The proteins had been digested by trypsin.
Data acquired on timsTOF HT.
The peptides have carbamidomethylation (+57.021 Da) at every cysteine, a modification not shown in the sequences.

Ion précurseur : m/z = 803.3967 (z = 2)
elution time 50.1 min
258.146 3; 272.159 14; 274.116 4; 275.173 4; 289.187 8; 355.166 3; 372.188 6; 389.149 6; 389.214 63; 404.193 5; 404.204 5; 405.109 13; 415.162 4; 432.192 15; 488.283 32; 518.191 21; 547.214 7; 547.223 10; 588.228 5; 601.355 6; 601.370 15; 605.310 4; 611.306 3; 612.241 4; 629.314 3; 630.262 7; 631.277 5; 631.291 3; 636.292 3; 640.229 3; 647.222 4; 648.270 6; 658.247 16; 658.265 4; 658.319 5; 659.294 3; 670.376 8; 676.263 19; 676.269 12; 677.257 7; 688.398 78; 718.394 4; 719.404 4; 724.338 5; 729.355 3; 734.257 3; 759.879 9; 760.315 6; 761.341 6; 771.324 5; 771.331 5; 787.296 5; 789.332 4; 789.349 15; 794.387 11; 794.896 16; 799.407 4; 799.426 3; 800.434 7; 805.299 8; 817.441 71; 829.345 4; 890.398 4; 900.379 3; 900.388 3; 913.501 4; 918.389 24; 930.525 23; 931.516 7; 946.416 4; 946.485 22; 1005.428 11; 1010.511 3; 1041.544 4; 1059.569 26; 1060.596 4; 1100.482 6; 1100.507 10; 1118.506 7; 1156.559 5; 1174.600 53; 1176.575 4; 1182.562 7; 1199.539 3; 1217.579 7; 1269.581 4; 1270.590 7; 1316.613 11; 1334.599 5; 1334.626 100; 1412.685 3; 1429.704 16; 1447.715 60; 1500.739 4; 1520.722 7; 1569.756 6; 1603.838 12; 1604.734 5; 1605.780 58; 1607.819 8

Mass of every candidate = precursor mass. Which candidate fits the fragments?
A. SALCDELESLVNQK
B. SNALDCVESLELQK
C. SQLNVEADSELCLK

A, i.e. SALCDELESLVNQK.

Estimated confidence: confident, 99%
Peaks accounted for: 258.146 -> y2-NH3 | 272.159 -> b3 | 275.173 -> y2 | 372.188 -> y3-NH3 | 389.149 -> internal LCD | 389.214 -> y3 | 405.109 -> internal CDE | 432.192 -> b4 | 488.283 -> y4 | 518.191 -> internal LCDE | 547.214 -> b5 | 601.370 -> y5 | 648.270 -> a6 | 658.247 -> b6-H2O | 676.263 -> b6 | 688.398 -> y6 | 759.879 -> y13++ | 771.331 -> b7-H2O | 789.349 -> b7 | 794.387 -> precursor-H2O++ | 794.896 -> precursor-H2O++ isotope | 799.426 -> y7-H2O | 817.441 -> y7 | 890.398 -> a8 | 900.379 -> b8-H2O | 913.501 -> y8-NH3 | 918.389 -> b8 | 930.525 -> y8 | 1005.428 -> b9 | 1059.569 -> y9 | 1100.482 -> b10-H2O | 1118.506 -> b10 | 1174.600 -> y10 | 1217.579 -> b11 | 1316.613 -> y11-H2O | 1334.626 -> y11 | 1429.704 -> y12-H2O | 1447.715 -> y12 | 1500.739 -> y13-H2O | 1605.780 -> precursor